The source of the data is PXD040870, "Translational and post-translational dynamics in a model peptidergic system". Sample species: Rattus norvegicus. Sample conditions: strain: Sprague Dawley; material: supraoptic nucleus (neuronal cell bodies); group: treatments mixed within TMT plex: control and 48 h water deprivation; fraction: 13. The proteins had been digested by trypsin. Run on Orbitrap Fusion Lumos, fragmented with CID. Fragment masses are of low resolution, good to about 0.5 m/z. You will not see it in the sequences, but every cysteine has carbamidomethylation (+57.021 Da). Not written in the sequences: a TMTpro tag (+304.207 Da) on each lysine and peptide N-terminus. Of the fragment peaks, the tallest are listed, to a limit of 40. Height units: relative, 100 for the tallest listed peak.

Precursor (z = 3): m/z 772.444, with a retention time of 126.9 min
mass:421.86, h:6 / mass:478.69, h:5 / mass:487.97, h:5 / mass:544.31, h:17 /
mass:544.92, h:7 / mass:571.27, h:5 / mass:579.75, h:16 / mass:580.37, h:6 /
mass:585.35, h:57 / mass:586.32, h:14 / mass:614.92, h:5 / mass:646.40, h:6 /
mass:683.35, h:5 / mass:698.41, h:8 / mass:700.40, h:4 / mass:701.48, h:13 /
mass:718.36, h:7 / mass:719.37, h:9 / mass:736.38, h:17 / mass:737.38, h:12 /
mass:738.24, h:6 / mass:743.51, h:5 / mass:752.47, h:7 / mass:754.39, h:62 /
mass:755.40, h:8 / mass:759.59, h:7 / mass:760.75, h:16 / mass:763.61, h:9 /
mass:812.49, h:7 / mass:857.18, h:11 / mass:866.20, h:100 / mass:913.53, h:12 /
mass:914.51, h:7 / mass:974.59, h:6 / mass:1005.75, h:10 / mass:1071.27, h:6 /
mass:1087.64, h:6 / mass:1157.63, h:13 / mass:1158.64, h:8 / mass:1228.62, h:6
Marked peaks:
- 585.35: y5
- 698.41: y6 +I
- 812.49: y7 +N
- 913.53: y8 +T
- 1157.63: y10 +N[Deamidated]E
- 1228.62: y11 +A
- 614.92: y11++
- 646.40: b3 +LEV
- 759.59: b4 +L
- 974.59: b6 +TN
- 1087.64: b7 +L
- 544.31: b7++
- 752.47: b11++
- 866.20: b13++ +NI
- 1071.27: b17++
- 719.37: y13-H2O++
- 743.51: b11-H2O++
- 857.18: b13-H2O++
- 1005.75: b16-H2O++
- 579.75: y10++ or b8++
- 586.32: y5 13C
Peptide: LEVLTNLAN[Deamidated]ETNIPTVLR [0.40]